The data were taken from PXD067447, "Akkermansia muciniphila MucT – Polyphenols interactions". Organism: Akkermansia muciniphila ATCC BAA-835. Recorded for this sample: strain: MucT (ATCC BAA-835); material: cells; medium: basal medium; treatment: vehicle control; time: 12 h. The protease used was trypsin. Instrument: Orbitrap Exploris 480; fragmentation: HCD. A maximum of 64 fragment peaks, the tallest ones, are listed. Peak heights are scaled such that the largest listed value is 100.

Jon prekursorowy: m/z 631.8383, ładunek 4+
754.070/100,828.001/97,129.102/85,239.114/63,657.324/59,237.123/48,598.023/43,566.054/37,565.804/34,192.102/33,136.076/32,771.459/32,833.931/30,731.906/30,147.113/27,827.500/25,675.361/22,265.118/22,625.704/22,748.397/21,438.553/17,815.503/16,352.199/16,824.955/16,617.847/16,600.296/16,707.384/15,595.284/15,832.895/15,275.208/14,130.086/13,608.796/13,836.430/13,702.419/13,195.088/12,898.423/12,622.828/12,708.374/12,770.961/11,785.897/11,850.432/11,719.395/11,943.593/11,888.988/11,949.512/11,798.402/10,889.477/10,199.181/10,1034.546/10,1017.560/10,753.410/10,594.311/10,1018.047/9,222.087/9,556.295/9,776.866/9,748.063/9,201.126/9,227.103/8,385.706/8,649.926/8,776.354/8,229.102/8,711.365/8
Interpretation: YTPEEKQSVLDFIAERKTQNK
Assignment confidence: 90%
Also possible: nothing close
Modifications: none
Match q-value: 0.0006
Source protein: Transposase IS3/IS911 family protein (Amuc_0127, B2ULS7)
Protein positions: 13-33
Protein's organism: Akkermansia muciniphila
Neutral mass: 2523.324 Da
Peaks accounted for:
m/z 754.070: y19^3
m/z 129.102: y1-H2O
m/z 237.123: a2
m/z 566.054: y19^4+i
m/z 565.804: y19^4
m/z 136.076: imm(Y)
m/z 731.906: y12^2
m/z 147.113: y1
m/z 675.361: y11^2
m/z 265.118: b2
m/z 824.955: y14^2
m/z 617.847: y10^2
m/z 130.086: y1-NH3
m/z 888.988: y15^2
m/z 1017.560: y17^2